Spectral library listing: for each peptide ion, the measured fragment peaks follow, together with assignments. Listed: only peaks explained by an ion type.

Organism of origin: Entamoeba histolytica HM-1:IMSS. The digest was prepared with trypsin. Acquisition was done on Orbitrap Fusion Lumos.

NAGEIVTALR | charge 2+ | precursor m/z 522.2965
129.0656	4	int(AG)
158.0923	76	a2
159.0767	4	int(GE-CO)
169.0609	6	b2-NH3
173.1289	3	int(VT-CO)
175.1189	18	y1
185.1287	2	int(AL)
186.0873	57	b2
187.0715	6	int(GE)
201.1237	3	int(VT)
215.1392	2	int(EI-CO)
225.0985	2	b3-H2O
226.0823	6	b3-NH3
240.0986	2	int(AGE-H2O)
243.1090	13	b3
243.1346	2	int(EI)
258.1080	7	int(AGE)
271.1770	3	y2-NH3
288.2045	4	y2
300.1551	5	int(GEI)
344.1571	4	a4
355.1251	8	b4-NH3
359.2401	7	y3
372.1516	16	b4
443.2612	3	y4-NH3
460.2878	31	y4
485.2354	2	b5
513.2890	2	prec-H2O^2
542.3279	2	y5-NH3
559.3557	60	y5
672.4393	53	y6
783.4750	2	y7-H2O
801.4824	20	y7
840.4913	4	y8-H2O
858.5030	100	y8
929.5436	8	y9
How sure: near certain

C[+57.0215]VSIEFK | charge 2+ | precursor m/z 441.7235
102.0549	5	immonium E
120.0807	44	immonium F
129.1022	29	y1-H2O
130.0862	15	y1-NH3
133.0430	26	a1
147.1128	30	y1
232.1114	100	a2
260.1063	11	b2
276.1702	5	y2-H2O
294.1810	39	y2
329.1275	6	b3-H2O
330.1660	17	int(SIE)
347.1385	5	b3
405.2135	19	y3-H2O
423.2245	13	y3
432.7173	4	prec-H2O^2
536.3069	6	y4
623.3395	60	y5
722.4070	11	y6
How sure: near certain

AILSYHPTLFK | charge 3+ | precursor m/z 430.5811
136.0756	25	immonium Y
147.1128	43	y1
157.1334	100	a2
185.1284	19	b2
294.1811	16	y2
312.1918	5	int(PTL)
370.1514	5	int(SYH-H2O)
371.7162	14	y6^2
388.1608	7	int(SYH)
407.2655	18	y3
453.2449	5	y7^2
459.2595	5	int(PTLF)
496.7640	9	y8^2
501.2460	6	int(LSYH)
508.3127	6	y4
553.3058	8	y9^2
605.3660	46	y5
724.4129	6	y6-H2O
742.4249	11	y6
905.4869	6	y7
992.5179	7	y8
How sure: near certain